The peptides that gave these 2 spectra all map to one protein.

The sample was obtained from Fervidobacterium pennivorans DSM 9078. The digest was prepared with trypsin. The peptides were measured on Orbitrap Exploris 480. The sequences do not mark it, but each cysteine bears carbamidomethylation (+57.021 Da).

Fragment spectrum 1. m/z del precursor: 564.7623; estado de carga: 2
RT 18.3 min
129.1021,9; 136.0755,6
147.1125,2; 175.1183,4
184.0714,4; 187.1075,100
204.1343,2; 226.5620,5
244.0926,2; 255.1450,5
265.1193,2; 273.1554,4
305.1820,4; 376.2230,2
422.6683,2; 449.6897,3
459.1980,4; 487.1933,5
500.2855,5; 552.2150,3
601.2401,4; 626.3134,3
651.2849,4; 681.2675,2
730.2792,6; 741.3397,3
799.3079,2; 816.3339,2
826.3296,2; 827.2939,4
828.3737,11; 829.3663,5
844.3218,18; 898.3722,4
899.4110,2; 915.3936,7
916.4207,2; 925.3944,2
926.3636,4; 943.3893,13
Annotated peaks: 147.1125 is y1 +K, 204.1343 is y2 +G, 305.1820 is y3 +T, 376.2230 is y4 +A, 626.3134 is y6 +SY, 741.3397 is y7 +D, 828.3737 is y8 +S, 925.3944 is b10, 129.1021 is y1-18, 187.1075 is y2-17, 184.0714 is b3-18, 136.0755 is imm Y
ID: GSGVSDSYATGK
Confidence: 99%

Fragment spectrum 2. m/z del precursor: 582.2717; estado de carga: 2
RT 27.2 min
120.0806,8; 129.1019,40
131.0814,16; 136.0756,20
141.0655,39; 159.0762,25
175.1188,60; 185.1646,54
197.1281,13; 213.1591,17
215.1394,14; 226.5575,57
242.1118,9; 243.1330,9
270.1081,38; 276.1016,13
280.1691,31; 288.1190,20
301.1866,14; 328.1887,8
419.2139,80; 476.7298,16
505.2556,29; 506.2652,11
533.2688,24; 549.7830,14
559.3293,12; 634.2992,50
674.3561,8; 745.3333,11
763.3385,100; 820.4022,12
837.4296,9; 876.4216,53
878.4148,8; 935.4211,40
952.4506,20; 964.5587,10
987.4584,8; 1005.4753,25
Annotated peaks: 175.1188 is y1 +R, 505.2556 is y4 +CAV, 634.2992 is y5 +E, 763.3385 is y6 +E, 876.4216 is y7 +I, 1005.4753 is y8 +E, 159.0762 is b2 +GT, 288.1190 is b3 +E, 745.3333 is y6-18, 987.4584 is y8-18, 141.0655 is b2-18, 270.1081 is b3-18, 131.0814 is a2, 215.1394 is int(EI-28), 243.1330 is int(EI)
ID: GTEIEECAVR
Confidence: 99%

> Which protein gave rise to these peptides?
Uncharacterized protein (Ferpe_1999, H9UEV4).

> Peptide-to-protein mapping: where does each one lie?
GTEIEECAVR (599-608), GSGVSDSYATGK (713-724).

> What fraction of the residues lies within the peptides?
Residue count: 22 covered of 759 total (3%).